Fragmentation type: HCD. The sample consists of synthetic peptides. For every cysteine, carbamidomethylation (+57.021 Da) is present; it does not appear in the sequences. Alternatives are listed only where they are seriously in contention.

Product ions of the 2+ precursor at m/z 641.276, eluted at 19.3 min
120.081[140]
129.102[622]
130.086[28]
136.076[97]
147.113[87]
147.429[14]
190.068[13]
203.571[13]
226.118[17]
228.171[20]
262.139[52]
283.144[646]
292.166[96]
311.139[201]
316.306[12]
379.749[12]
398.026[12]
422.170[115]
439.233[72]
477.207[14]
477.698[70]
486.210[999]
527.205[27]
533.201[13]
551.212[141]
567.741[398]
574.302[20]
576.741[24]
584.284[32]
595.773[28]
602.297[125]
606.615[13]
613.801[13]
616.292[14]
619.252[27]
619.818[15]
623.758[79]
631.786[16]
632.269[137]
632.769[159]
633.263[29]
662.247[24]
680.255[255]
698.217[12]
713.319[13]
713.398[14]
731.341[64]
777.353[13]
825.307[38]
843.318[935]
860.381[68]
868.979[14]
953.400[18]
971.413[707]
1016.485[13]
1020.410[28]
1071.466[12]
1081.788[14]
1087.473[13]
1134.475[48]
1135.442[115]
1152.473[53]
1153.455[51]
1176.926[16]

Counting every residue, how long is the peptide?
Its length is 9 residues.

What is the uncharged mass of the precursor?
1280.537 Da, found by subtracting 1.00728 from the m/z and multiplying the difference by 2.

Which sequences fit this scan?
FYKYEECDK
Conf.: high, 99%

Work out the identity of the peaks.
* 120.081 = F immonium
* 129.102 = y1-H2O
* 130.086 = y1-NH3
* 136.076 = Y immonium
* 147.113 = y1
* 262.139 = y2
* 283.144 = a2
* 292.166 = int YK
* 311.139 = b2
* 422.170 = y3
* 439.233 = b3
* 477.207 = y7-H2O^2
* 477.698 = y7-NH3^2
* 486.210 = y7^2
* 533.201 = y4-H2O
* 551.212 = y4
* 567.741 = y8^2
* 574.302 = a4
* 584.284 = b4-H2O
* 602.297 = b4
* 632.269 = prec-H2O^2
* 632.769 = prec-H2O^2+i
* 662.247 = y5-H2O
* 680.255 = y5
* 731.341 = b5
* 825.307 = y6-H2O
* 843.318 = y6
* 860.381 = b6
* 953.400 = y7-H2O
* 971.413 = y7
* 1020.410 = b7
* 1134.475 = y8
* 1135.442 = b8